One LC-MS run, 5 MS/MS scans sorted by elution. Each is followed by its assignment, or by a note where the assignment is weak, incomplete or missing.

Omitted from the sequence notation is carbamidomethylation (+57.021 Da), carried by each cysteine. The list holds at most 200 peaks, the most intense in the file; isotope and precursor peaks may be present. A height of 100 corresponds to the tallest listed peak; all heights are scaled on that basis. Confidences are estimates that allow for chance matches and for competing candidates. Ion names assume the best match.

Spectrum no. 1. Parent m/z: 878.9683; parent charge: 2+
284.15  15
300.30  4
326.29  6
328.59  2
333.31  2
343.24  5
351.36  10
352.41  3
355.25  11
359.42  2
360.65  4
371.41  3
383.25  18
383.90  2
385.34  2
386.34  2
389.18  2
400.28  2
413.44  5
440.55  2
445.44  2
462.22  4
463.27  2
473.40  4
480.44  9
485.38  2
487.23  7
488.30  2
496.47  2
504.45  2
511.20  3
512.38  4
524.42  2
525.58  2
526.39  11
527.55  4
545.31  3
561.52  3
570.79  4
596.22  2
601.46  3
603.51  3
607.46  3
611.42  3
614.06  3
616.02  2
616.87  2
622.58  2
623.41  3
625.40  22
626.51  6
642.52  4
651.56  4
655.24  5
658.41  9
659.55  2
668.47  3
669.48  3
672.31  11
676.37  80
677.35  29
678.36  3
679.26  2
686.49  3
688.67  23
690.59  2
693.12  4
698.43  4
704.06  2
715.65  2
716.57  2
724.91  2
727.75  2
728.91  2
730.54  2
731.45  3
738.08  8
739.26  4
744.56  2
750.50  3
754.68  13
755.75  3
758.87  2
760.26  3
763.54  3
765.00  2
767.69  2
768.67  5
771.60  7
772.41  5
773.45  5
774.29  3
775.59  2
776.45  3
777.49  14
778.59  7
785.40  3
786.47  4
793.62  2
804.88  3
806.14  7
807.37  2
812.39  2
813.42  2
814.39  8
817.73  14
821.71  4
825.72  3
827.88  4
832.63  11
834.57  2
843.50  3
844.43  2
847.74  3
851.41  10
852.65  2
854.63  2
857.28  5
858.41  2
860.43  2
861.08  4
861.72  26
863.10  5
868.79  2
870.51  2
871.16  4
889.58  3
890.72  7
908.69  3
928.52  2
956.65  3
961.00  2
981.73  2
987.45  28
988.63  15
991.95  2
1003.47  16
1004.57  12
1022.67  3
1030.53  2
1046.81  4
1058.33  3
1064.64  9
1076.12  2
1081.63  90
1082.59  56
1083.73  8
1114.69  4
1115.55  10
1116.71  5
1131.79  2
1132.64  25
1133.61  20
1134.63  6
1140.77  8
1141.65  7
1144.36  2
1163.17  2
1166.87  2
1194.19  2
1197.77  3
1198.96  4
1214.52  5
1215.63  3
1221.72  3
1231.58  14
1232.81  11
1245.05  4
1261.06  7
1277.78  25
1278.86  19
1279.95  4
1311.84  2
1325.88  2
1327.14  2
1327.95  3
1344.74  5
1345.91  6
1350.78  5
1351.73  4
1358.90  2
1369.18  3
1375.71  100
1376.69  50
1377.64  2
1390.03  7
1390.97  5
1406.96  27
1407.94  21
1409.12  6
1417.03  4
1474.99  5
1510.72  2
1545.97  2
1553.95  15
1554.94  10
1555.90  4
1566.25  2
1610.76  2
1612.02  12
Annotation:
y3 +FGQ 351.36
y4 +E 480.44
y6 +PV 676.37
y7 +R 832.63
y8 +G 889.58
y9 +N 1003.47
y10 +E 1132.64
y11 +V 1231.58
y12 +L 1344.74
b3 +VAE 300.30
b5 +IL 526.39
b6 +V 625.40
b7 +E 754.68
b10 +NGR 1081.63
b12 +PV 1277.78
b13 +E 1406.96
b14 +F 1553.95
b14++ 777.49
y6-H2O 658.41
y7-H2O 814.39
y10-NH3 1115.55
b8-NH3 851.41
b10-NH3 1064.64
y3 13C 352.41
b5 13C 527.55
b6 13C 626.51
y6-H2O 13C 659.55
y6 13C 677.35
b7 13C 755.75
y9 13C 1004.57
b10 13C 1082.59
y10-NH3 13C 1116.71
y10 13C 1133.61
b12 13C 1278.86
b13 13C 1407.94
b14 13C 1554.94
Interpretation: VAEILVENGRPVEFGQ
Assignment confidence: confident, 99%
Modifications: none
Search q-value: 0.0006
Observed mass: 1755.922 Da
Order taken from the database: V1-E3, P11-V12, G15-Q16

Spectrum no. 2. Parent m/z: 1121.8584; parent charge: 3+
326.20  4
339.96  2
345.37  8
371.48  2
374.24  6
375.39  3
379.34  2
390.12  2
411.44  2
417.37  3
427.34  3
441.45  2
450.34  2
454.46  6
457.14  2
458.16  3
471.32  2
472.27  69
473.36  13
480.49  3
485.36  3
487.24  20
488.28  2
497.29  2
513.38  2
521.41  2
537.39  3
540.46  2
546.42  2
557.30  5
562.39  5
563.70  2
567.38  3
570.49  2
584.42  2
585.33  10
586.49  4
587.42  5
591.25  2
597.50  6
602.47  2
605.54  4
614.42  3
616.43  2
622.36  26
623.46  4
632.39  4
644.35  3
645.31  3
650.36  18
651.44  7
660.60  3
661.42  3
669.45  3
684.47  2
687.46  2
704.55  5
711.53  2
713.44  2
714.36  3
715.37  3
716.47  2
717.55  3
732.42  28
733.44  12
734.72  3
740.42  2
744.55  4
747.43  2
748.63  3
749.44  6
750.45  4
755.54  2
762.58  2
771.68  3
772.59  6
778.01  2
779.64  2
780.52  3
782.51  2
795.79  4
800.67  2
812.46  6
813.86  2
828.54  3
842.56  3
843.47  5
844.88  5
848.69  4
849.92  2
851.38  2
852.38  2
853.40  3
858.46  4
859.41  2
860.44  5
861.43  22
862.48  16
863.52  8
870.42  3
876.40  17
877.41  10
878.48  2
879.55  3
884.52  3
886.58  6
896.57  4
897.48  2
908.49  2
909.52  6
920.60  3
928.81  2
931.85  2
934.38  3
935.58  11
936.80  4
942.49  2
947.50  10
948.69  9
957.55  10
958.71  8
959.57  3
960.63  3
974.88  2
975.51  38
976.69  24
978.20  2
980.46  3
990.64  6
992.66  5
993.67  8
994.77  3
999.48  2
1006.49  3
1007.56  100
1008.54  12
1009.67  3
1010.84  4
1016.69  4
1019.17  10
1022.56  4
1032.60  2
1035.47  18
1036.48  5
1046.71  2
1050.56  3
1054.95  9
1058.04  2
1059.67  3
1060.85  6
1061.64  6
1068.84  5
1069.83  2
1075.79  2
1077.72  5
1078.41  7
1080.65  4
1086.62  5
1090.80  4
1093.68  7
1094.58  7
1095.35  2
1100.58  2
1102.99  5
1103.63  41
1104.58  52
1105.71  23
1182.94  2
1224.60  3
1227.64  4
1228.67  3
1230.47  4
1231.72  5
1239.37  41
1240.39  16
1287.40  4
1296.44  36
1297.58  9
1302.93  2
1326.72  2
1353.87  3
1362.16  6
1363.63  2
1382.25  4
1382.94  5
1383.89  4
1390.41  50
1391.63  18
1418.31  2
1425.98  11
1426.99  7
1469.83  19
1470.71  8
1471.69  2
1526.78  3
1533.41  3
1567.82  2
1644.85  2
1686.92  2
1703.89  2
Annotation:
y11 1224.60
y23++ 1239.37
y24++ +N 1296.44
y26++ +GM 1390.41
y27++ +A 1425.98
y28++ +S 1469.83
b5 513.38
b9 886.58
b12 +PED 1227.64
b13 +V 1326.72
b12 13C 1228.67
Interpretation: LALQSAGMNPEDVGYINAHGTSTPFN(deam)DANETK
Assignment confidence: tentative, 40%
Other contenders: LALQSAGMNPEDVGYIN(deam)AHGTSTPFNDANETK, doubtful, 20%; LALQSAGMNPEDVGYINAHGTSTPFNDAN(deam)ETK, doubtful, 10%; none of these, doubtful, 30%
Observed mass: 3362.553 Da

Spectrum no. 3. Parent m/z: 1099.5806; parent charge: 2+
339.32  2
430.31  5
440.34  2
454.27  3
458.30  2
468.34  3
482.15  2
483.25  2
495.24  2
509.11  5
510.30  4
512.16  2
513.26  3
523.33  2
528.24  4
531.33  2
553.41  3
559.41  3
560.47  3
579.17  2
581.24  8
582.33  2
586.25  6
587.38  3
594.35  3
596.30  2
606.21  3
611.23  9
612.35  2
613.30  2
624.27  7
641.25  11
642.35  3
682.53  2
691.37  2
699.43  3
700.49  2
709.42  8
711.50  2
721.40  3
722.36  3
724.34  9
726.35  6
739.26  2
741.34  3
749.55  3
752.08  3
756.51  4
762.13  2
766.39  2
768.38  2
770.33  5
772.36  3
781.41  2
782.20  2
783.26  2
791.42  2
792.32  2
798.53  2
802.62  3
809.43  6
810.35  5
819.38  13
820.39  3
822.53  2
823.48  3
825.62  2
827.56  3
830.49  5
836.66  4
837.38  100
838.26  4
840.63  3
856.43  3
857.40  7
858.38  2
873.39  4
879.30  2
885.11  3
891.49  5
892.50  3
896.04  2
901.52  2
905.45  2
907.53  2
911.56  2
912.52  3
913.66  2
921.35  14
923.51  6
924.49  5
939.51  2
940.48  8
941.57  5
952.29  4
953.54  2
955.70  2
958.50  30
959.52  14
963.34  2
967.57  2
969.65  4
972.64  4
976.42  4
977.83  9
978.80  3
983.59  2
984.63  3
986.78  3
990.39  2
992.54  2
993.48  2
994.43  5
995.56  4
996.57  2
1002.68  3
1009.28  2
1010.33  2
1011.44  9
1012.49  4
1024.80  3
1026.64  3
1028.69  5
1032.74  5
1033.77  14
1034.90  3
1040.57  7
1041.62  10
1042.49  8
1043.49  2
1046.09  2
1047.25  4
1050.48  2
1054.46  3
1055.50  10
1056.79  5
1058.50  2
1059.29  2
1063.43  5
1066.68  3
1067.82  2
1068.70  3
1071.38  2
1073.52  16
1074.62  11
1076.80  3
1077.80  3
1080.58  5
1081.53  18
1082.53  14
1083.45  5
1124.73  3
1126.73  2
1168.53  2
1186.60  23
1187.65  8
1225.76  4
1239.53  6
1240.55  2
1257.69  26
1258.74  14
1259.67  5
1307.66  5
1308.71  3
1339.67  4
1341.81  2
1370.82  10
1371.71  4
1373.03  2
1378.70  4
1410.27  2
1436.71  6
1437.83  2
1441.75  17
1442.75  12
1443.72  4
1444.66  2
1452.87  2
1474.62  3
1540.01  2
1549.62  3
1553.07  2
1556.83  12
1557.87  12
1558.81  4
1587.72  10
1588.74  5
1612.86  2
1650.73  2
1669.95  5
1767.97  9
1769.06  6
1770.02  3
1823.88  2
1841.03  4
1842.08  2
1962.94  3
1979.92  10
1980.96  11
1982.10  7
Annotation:
y4 430.31
y5 +R 586.25
y6 +I 699.43
y7 +A 770.33
y8 +S 857.40
y9 +T 958.50
y10 +D 1073.52
y11 +L 1186.60
y12 +A 1257.69
y13 +L 1370.82
y14 +A 1441.75
y15 +D 1556.83
y16 +I 1669.95
y18 +GN 1841.03
y18++ 921.35
y19++ +I 977.83
y20++ +Q 1041.62
b5 528.24
b6 +I 641.25
b9 +DAL 940.48
b10 +A 1011.44
b17 1767.97
b19 +PD 1979.92
y10-H2O 1055.50
y18-NH3 1823.88
b6-NH3 624.27
b7-NH3 739.26
b8-H2O 809.43
b9-NH3 923.51
b10-NH3 994.43
b19-NH3 1962.94
b6 13C 642.35
y8 13C 858.38
y9 13C 959.52
b10-NH3 13C 995.56
b10 13C 1012.49
y10 13C 1074.62
y11 13C 1187.65
y12 13C 1258.74
y13 13C 1371.71
y14 13C 1442.75
y15 13C 1557.87
b17 13C 1769.06
y18 13C 1842.08
b19 13C 1980.96
Interpretation: DQIGNIDALALDTSAIRPDAK selected as M+1
Assignment confidence: confident, 99%
Modifications: none
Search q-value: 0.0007
Observed mass: 2197.147 Da (M+1 peak)
Order taken from the database: G4-N5, P18-D19, A20-K21

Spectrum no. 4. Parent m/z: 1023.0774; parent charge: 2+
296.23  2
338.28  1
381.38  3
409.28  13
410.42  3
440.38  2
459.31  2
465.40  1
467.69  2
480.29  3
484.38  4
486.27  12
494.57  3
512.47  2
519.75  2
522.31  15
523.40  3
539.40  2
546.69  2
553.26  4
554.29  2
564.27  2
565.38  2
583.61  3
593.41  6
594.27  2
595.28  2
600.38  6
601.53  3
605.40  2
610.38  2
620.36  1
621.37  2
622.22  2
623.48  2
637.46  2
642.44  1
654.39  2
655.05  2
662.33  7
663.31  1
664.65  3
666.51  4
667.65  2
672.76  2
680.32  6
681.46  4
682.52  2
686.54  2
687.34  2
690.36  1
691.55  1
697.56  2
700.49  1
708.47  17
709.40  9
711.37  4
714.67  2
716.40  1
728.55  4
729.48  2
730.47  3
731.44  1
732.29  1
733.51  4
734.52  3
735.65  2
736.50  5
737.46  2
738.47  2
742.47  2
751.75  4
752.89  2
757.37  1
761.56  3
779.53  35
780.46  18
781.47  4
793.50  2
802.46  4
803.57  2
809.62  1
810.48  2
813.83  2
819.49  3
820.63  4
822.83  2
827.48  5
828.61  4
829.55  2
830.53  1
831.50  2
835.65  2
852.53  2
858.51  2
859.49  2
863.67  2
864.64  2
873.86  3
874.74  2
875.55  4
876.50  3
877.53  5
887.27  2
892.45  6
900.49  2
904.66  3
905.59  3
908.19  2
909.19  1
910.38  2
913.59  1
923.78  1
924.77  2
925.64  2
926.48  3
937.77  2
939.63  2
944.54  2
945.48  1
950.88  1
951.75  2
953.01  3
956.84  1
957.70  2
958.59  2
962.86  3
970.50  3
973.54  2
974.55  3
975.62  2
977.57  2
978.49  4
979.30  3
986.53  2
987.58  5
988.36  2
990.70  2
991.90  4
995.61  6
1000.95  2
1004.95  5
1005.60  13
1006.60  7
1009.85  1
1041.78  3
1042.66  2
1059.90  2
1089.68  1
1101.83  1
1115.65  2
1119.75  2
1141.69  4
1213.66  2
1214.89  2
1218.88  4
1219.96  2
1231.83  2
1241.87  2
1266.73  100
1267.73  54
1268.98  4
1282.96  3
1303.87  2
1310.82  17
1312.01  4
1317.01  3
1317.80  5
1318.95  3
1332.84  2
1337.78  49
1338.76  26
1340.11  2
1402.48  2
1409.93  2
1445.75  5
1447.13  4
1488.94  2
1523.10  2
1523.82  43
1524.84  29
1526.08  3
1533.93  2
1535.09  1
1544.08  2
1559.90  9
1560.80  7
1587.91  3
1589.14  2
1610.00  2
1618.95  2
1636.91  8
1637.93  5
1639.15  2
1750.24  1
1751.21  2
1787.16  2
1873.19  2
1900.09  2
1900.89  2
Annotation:
y4 486.27
y5 +N 600.38
y6 +Q 728.55
y7 +V 827.48
y8 +V 926.48
y11 +PQD 1266.73
y12 +A 1337.78
y13 +W 1523.82
y14 +I 1636.91
y15++ +L 875.55
b3 +PVV 296.23
b4 +L 409.28
b5 +I 522.31
b6 +W 708.47
b7 +A 779.53
b10 +PQD 1119.75
b12 +VV 1317.80
b14 +QN 1559.90
y6-NH3 711.37
b7-H2O 761.56
b9-NH3 987.58
a4 381.38
b4 13C 410.42
b5 13C 523.40
b6 13C 709.40
y6 13C 729.48
b7 13C 780.46
y11 13C 1267.73
b12 13C 1318.95
y12 13C 1338.76
y13 13C 1524.84
b14 13C 1560.80
y14 13C 1637.93
Interpretation: PVVLIWAPQDVVQNPELK
Assignment confidence: confident, 99%
Modifications: none
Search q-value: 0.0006
Observed mass: 2044.140 Da
Order taken from the database: P1-V3, P8-D10, P15-K18

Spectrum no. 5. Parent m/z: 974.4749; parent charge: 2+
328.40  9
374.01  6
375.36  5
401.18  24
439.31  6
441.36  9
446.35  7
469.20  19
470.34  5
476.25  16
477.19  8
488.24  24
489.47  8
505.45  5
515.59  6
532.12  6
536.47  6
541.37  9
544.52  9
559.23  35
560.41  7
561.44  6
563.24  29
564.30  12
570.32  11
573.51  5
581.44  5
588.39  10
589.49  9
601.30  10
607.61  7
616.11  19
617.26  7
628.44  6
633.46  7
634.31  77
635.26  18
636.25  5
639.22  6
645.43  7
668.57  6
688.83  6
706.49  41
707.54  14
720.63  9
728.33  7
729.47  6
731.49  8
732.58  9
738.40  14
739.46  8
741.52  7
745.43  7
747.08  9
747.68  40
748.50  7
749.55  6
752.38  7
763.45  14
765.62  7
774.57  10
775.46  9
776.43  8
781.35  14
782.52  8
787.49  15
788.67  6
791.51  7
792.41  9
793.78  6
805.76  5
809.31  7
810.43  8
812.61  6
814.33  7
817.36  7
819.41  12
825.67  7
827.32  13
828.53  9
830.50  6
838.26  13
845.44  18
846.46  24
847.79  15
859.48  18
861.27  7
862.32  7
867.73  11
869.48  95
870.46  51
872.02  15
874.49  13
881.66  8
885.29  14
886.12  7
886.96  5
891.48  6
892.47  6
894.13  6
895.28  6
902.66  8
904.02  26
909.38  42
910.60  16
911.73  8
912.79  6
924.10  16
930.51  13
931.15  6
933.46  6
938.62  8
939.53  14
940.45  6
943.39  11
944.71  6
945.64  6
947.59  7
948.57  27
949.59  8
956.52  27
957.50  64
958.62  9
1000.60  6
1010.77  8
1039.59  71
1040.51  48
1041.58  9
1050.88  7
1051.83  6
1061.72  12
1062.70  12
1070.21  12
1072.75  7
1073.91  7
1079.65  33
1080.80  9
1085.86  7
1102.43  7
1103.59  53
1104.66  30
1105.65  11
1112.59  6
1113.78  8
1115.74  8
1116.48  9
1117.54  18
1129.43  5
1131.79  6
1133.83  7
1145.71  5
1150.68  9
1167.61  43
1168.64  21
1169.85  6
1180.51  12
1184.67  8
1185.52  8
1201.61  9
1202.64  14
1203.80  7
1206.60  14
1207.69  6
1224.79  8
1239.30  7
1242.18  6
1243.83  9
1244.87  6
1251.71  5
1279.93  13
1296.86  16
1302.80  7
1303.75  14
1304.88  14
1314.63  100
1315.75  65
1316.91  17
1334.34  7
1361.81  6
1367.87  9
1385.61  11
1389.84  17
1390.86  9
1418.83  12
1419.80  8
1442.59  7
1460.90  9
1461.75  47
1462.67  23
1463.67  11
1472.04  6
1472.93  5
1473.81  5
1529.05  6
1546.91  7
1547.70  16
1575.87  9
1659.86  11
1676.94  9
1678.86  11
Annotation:
y3 +LSR 375.36
y4 +T 476.25
y5 +S 563.24
y6 +A 634.31
y8 +VI 846.46
y10 +EQ 1103.59
y11 +V 1202.64
y12 +T 1303.75
y13 +D 1418.83
b9 845.44
b11 +EQ 1102.43
b12 +V 1201.61
b13 +I 1314.63
b14 +A 1385.61
y9-H2O 956.52
y11-H2O 1184.67
b8-H2O 728.33
b9-H2O 827.32
a9 817.36
y5 13C 564.30
y6 13C 635.26
y10 13C 1104.66
y11 13C 1203.80
y12 13C 1304.88
b13 13C 1315.75
y13 13C 1419.80
Interpretation: SADQGADTVEQVIASTLSR
Assignment confidence: fairly confident, 90%
Modifications: none
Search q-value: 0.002
Observed mass: 1946.935 Da
Order taken from the database: S1-A6, E10-Q11, L17-R19

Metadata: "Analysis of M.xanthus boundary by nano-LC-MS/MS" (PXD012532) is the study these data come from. The biological source of the sample is Myxococcus xanthus DK 1622. Proteomics of Myxococcus xanthus colony boundaries formed between wild-type DK1622 and the incompatible immunity mutant ΔMXAN_0049 on agar plates. Cells from the boundary zone are compared with cells from non-boundary interaction zones (DK1622 against DK1622 and ΔMXAN_0049 against ΔMXAN_0049), with three biological replicates each. Colony cells at interaction zone scraped from CTT agar, sonicated in PBS, reduced/alkylated, filter desalted, trypsin in-solution digest, ZipTip C18; nano-LC C18 (Reprosil) 120 min gradient, LTQ Orbitrap Velos Pro, DDA top10 CID. Sample conditions: strain: DK1622; material: colony cells from interaction zone; medium: CTT agar (1.5%); pairing: wild type with wild type (non-boundary); genotype: wild type. The protease here was trypsin. Which instrument and fragmentation? LTQ Orbitrap Velos and CID. Fragment masses are of low resolution, good to about 0.5 m/z.